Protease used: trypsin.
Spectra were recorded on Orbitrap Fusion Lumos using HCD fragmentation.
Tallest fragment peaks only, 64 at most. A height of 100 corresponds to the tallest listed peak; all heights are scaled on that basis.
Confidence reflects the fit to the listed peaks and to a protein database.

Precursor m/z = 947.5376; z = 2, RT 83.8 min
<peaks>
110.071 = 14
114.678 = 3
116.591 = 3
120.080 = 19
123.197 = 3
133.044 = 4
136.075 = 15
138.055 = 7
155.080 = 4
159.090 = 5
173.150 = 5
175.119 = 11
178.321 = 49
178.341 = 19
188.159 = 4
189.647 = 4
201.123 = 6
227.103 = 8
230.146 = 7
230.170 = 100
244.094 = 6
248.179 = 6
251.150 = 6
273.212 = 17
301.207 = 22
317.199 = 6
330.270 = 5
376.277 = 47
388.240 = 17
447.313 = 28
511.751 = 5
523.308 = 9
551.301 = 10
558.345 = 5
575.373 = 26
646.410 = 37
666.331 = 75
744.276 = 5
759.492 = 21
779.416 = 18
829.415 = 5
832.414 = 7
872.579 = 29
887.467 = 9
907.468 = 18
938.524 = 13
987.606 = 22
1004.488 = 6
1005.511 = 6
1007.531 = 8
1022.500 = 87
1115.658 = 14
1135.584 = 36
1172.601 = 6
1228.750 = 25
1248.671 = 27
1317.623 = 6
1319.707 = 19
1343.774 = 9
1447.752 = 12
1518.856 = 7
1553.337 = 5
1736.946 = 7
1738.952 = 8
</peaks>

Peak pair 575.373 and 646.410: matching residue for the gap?
Delta = 71.037; match: alanine (A) (residue mass 71.037).

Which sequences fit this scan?
* QDK(+229.16)AC(+57.02)RFLAAQK(+229.16)	fairly confident, 85%
* QDK(+229.16)AC(+57.02)RFLAQAK(+229.16)	doubtful, 10%
The order of two neighbouring residues is in doubt.

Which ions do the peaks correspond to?
immonium F (120.080), immonium C(cam) (133.044), whole tag (230.170), b2 (244.094), y1 (376.277), y3-NH3 (558.345), y3 (575.373), y4 (646.410), y5 (759.492), b5 (832.414), precursor-H2O++ (938.524), b7 (1135.584), b8 (1248.671), b9 (1319.707)

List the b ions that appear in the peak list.
b2, b5, b7, b8 and b9.

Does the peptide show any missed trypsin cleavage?
The number of missed sites is 2: after K3 and R6.

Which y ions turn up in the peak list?
y1, y3, y4 and y5.